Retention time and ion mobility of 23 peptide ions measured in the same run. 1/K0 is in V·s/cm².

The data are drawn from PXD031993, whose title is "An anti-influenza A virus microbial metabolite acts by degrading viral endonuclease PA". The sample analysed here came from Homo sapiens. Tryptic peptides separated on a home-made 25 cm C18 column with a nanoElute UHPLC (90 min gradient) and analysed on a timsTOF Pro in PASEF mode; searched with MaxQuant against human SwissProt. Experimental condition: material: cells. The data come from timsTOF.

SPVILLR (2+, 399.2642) RT 40.4 min; 1/K0 = 0.790
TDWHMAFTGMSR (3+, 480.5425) RT 47.7 min; 1/K0 = 0.766
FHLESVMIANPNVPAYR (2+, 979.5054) RT 57.5 min; 1/K0 = 1.199
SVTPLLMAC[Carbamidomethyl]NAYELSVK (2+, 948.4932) RT 73.7 min; 1/K0 = 1.169
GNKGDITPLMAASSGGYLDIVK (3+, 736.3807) RT 65.5 min; 1/K0 = 0.922
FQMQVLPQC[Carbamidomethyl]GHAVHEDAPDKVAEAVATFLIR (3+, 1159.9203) RT 80.7 min; 1/K0 = 1.224
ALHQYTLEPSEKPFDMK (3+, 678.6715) RT 37.6 min; 1/K0 = 0.963
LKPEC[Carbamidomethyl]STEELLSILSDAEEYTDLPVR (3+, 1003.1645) RT 88.5 min; 1/K0 = 1.049
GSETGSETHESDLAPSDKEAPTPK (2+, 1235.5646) RT 13.0 min; 1/K0 = 1.246
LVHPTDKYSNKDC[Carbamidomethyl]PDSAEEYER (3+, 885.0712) RT 14.3 min; 1/K0 = 0.981
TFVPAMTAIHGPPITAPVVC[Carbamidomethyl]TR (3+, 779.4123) RT 66.9 min; 1/K0 = 0.939
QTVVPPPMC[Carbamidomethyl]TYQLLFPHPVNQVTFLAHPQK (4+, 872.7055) RT 79.3 min; 1/K0 = 1.049
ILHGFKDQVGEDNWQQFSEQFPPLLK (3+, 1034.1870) RT 74.0 min; 1/K0 = 1.048
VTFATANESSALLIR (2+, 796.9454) RT 56.4 min; 1/K0 = 1.085
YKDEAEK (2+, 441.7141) RT 4.2 min; 1/K0 = 0.782
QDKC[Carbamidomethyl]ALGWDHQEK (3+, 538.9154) RT 12.5 min; 1/K0 = 0.842
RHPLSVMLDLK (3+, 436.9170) RT 37.5 min; 1/K0 = 0.797
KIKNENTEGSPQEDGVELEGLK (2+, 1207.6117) RT 26.5 min; 1/K0 = 1.266
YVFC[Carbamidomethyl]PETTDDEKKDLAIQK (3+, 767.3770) RT 34.6 min; 1/K0 = 0.989
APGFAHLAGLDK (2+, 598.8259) RT 37.7 min; 1/K0 = 0.933
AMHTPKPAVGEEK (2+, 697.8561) RT 8.0 min; 1/K0 = 0.998
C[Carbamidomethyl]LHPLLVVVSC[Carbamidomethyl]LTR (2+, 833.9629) RT 72.3 min; 1/K0 = 1.099
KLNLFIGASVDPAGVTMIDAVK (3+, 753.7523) RT 77.4 min; 1/K0 = 0.940